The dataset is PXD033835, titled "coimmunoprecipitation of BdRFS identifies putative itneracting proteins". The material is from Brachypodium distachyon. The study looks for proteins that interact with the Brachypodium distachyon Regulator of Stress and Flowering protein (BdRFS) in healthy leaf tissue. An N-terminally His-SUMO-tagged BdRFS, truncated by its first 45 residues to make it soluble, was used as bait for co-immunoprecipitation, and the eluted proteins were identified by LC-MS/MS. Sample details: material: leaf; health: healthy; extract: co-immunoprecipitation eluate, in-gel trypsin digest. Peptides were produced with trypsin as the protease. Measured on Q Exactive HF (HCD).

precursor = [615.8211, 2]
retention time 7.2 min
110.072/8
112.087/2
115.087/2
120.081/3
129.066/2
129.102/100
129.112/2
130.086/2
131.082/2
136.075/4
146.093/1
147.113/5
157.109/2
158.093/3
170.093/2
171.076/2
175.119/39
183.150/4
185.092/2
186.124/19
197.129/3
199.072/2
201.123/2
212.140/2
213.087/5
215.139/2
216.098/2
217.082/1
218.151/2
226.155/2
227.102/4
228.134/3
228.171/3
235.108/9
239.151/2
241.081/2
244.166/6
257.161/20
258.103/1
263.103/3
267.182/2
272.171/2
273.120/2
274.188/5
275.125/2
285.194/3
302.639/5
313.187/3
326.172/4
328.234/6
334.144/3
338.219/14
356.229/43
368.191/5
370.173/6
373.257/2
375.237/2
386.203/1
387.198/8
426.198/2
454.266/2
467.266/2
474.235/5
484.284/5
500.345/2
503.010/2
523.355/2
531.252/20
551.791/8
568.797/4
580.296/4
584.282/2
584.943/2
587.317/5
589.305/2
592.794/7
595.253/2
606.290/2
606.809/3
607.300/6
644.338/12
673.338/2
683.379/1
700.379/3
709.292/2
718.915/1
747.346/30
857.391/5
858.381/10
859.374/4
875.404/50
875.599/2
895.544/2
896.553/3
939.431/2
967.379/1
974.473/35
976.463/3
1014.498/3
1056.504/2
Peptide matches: {"AGKVQCLGSPDR": "99%"}
Chemical formula: C50H87N17O17S
Monoisotopic mass: 1229.6187 Da
Share of listed intensity explained: 58%
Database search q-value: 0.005
From protein: V-type proton ATPase catalytic subunit A (LOC100842214, I1GVU2)
Residues: 390-401
Taxon: Brachypodium distachyon
Residues whose order the peaks leave open: P10-D11
Peak labels: R-NH3 immonium = 112.087; b2 = 129.066; R immonium = 129.112; y1-H2O = 157.109; y1-NH3 = 158.093; y1 = 175.119; internal SP = 185.092; internal GK = 186.124; internal PD = 213.087; internal VQ = 228.134; internal KV = 228.171; b3-H2O = 239.151; b3 = 257.161; y2-NH3 = 273.120; internal GKV = 285.194; a4 = 328.234; b4-H2O = 338.219; b4 = 356.229; y3-NH3 = 370.173; y3 = 387.198; b5-NH3 = 467.266; y4 = 474.235; b5 = 484.284; y5 = 531.252; y10^2+ = 551.791; y11^2+ = 580.296; precursor-H2O^2+ = 606.809; precursor-NH3^2+ = 607.300; y6 = 644.338; b7 = 700.379; y7 = 747.346; y8-H2O = 857.391; y8-NH3 = 858.381; y8 = 875.404; y9 = 974.473